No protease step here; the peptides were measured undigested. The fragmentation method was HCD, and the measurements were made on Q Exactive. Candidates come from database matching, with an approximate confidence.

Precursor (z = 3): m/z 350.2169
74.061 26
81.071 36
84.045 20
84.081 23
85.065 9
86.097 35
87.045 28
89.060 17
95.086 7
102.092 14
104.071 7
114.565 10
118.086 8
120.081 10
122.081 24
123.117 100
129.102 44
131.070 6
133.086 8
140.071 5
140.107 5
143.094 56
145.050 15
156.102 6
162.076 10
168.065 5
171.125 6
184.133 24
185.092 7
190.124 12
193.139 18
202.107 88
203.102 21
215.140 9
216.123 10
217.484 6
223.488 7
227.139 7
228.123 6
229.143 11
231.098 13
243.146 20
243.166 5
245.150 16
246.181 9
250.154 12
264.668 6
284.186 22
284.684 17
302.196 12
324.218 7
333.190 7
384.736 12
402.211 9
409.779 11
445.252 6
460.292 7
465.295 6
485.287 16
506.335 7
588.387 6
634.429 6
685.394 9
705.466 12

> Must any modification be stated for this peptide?
The answer is no.

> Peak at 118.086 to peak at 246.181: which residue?
The gap is 128.095, which matches lysine (K), residue mass 128.095.

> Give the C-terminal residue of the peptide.
Valine, symbol V.

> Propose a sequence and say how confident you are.
TEIAKFLKV (confidence 99%)

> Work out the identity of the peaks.
74.061 (a1); 84.045 (imm E-H2O); 84.081 (imm K-NH3); 86.097 (imm L/I); 118.086 (y1); 120.081 (imm F); 203.102 (a2); 231.098 (b2); 246.181 (y2); 409.779 (y7++); 465.295 (y8-H2O++); 506.335 (y4); 634.429 (y5); 705.466 (y6)

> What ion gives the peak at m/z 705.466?
The ion at m/z 705.466 is y6, corresponding to the last 6 residues (AKFLKV), charge 1+.

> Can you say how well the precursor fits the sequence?
Compared with the calculated m/z (350.2182), the error amounts to -3.8 ppm.

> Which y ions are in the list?
y1, y2, y4, y5, y6 and y7.